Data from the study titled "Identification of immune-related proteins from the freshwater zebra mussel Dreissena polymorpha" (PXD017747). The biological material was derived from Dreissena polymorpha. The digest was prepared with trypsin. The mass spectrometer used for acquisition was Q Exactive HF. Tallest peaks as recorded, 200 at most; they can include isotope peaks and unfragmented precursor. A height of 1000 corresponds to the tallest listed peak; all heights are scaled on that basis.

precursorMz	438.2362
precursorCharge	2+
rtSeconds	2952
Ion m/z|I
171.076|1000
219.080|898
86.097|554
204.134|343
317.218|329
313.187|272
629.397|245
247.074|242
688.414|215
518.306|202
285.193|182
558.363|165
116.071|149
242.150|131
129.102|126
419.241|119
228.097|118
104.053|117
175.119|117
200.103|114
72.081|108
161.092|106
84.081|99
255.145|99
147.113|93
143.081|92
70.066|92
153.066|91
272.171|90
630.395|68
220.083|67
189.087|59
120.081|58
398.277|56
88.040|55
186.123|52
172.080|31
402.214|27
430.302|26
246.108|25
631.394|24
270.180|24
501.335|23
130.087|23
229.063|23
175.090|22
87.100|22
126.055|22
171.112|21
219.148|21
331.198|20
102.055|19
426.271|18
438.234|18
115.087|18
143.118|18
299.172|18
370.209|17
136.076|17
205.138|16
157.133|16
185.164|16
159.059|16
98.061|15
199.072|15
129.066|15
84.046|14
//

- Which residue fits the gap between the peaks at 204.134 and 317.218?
  Peak-to-peak difference 113.084; matches leucine or isoleucine (L/I), residue mass 113.084.

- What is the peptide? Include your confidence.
  DMAGAIIGK
Reliability: 99%
Runners-up: none close

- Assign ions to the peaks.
  147.113 y1 | 204.134 y2 | 317.218 y3 | 430.302 y4 | 501.335 y5 | 558.363 y6 | 629.397 y7 | 247.074 b2 | 129.102 y1-H2O | 130.087 y1-NH3 | 186.123 y2-H2O | 229.063 b2-H2O | 88.040 a1 | 219.080 a2 | 438.234 precursor²⁺ | 129.066 internal AG | 143.118 internal IG-CO | 171.112 internal IG | 200.103 internal AGA | 242.150 internal GAI | 313.187 internal AGAI | 84.081 Imm-K-NH3 | 86.097 Imm-L/I | 104.053 Imm-M | 87.100 Imm-L/I iso1 | 205.138 y2 iso1 | 220.083 a2 iso1 | 630.395 y7 iso1 | 631.394 y7 iso2